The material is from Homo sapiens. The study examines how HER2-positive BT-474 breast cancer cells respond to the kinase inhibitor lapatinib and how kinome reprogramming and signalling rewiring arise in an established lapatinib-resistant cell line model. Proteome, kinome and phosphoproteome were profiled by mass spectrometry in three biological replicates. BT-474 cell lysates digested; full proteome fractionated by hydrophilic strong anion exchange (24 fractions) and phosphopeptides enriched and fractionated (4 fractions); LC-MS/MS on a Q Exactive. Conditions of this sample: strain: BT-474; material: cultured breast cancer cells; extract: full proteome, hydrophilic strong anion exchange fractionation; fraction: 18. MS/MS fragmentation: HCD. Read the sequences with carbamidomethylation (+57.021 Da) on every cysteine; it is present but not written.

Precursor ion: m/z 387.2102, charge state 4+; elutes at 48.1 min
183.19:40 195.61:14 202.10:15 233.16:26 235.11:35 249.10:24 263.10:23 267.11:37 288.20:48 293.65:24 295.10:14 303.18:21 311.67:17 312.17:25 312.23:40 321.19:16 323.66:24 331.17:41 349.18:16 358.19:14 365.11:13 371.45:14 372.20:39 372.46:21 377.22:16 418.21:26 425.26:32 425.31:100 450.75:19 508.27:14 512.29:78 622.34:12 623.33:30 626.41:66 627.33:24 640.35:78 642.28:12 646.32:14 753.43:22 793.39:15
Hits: {"[Acetyl]-KCLSDFLKSLHR": "55%"}
Observed mass: 1544.812 Da
Labelled peaks:
y4	512.29
y3	425.26